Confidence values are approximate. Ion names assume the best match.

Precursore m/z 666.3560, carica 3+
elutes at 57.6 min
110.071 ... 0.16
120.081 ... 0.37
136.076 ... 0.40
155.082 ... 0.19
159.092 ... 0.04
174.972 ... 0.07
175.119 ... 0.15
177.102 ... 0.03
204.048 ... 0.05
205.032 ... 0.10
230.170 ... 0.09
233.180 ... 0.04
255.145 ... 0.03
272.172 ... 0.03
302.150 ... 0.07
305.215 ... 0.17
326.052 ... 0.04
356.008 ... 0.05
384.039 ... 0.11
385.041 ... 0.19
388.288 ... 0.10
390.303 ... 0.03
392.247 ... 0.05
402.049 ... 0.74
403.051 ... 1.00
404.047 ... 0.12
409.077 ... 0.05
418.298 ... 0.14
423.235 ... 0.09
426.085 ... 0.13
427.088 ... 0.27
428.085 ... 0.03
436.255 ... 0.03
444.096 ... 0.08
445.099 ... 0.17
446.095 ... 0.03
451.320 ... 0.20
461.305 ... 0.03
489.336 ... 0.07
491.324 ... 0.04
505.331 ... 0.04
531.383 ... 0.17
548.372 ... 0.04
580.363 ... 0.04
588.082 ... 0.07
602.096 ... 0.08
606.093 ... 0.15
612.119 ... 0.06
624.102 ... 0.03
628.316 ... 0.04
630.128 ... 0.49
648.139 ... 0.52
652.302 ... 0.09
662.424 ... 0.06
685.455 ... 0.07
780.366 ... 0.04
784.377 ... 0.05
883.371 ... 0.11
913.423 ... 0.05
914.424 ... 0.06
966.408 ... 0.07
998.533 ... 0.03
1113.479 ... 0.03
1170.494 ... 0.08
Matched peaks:
| m/z | ion |
|---|---|
| 136.076 | imm Y |
| 305.215 | cleaved tag |
| 531.383 | b2 |
| 175.119 | y1 |
| 418.298 | b1 |
| 685.455 | b4 |
| 628.316 | y5 |
| 390.303 | a1 |
| 255.145 | y2-NH3 |
| 272.172 | y2 |
Sequences that fit:
* (+304.21)-LLPGYYMNLNQNPR | probable
Formula: C84[13C]7H142N22[15N]2O24S
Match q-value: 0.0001
Measured neutral mass: 1996.046 Da

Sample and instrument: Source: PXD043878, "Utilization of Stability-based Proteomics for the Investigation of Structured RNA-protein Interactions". Sample from Homo sapiens. Recorded for this sample: strain: LNCaP; material: nuclear lysate. The proteins were cleaved with trypsin. Fragmentation: HCD; instrument: Orbitrap Exploris 480.